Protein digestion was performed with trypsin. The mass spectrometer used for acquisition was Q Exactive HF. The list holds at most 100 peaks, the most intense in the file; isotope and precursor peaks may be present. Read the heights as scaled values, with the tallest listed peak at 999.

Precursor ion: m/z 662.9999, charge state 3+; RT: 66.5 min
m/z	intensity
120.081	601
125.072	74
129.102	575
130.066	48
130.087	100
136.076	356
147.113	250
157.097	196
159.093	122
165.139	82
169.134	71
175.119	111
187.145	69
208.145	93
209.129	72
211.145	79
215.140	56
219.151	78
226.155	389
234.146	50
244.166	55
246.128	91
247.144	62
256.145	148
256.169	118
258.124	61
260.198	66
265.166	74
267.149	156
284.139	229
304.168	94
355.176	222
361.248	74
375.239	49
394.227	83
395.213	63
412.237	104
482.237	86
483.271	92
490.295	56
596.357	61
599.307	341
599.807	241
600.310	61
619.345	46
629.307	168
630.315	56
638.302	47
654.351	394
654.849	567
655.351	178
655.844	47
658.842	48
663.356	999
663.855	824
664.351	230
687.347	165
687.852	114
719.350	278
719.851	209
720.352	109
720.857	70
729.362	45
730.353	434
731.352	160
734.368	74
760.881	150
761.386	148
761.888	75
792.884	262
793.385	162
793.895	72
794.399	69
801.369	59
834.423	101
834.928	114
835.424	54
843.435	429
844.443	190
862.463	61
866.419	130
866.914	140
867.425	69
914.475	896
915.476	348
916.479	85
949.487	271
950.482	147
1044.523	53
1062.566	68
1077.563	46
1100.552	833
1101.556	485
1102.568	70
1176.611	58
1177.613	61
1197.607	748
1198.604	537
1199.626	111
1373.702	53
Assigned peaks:
m/z 147.113: y1 +K
m/z 260.198: y2 +L
m/z 361.248: y3 +T
m/z 490.295: y4 +E
m/z 734.368: y6 +DE
m/z 862.463: y7 +K
m/z 949.487: y8 +S
m/z 1062.566: y9 +I
m/z 1176.611: y10 +N
m/z 719.350: y13++ +GGM(+15.99)
m/z 792.884: y14++ +F
m/z 866.419: y15++ +F
m/z 157.097: b2 +VG
m/z 256.169: b3 +V
m/z 130.087: y1-NH3
m/z 1373.702: y13-CH4SO
m/z 687.347: y13-CH4SO++
m/z 760.881: y14-CH4SO++
m/z 834.423: y15-CH4SO++
m/z 129.102: a2
m/z 304.168: GVF internal
m/z 120.081: immonium F
m/z 687.852: y13-CH4SO++ M+1
m/z 719.851: y13++ M+1
m/z 720.352: y13++ M+2
m/z 720.857: y13++ M+3
m/z 761.386: y14-CH4SO++ M+1
m/z 761.888: y14-CH4SO++ M+2
m/z 793.385: y14++ M+1
m/z 834.928: y15-CH4SO++ M+1
m/z 835.424: y15-CH4SO++ M+2
m/z 866.914: y15++ M+1
m/z 950.482: y8 M+1
m/z 1177.613: y10 M+1
Potential peptides:
  VGVFFGGM(+15.99)NISKDEETLK (0.99)
PTMs: oxidation on M8; Monoisotopic mass: 1985.9768 Da; Error: +0.5 ppm; Explained intensity: 28%; Cleavages seen: 13 of 17; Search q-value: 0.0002; Order not fixed by the main ion series: V1-G2, G6-M8, D13-E14
Probably co-isolated: KPWALTFSYGR, charge 2, m/z 663.35; its peaks: y1 175.119, b2 226.155, b3 412.237, y4 482.237, b4 483.271, b5 596.357, y5 629.307, y6 730.353, y7 843.435, y8 914.475, y9 1100.552, y10 1197.607